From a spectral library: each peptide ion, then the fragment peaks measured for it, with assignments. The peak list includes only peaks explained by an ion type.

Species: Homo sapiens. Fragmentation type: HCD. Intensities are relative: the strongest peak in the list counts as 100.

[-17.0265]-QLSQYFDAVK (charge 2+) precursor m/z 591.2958
84.082 : 9 [Imm-K-NH3]
86.097 : 71 [Imm-L/I]
101.071 : 27 [Imm-Q]
120.081 : 32 [Imm-F]
130.087 : 30 [y1-NH3]
136.076 : 27 [Imm-Y]
147.113 : 75 [y1]
197.128 : 46 [a2]
198.087 : 35 [SQ-H2O internal]
201.123 : 27 [LS internal]
216.098 : 68 [SQ internal]
225.123 : 30 [b2]
246.182 : 10 [y2]
311.171 : 13 [LSQ-H2O internal]
312.154 : 14 [b3]
317.220 : 12 [y3]
329.182 : 12 [LSQ internal]
334.140 : 16 [FDA internal]
422.201 : 10 [b4-H2O]
432.245 : 33 [y4]
497.199 : 10 [YFDA internal]
579.312 : 71 [y5]
603.272 : 11 [b5]
742.377 : 100 [y6]
853.404 : 27 [y7-NH3]
957.475 : 8 [y8]
ID confidence: 0.99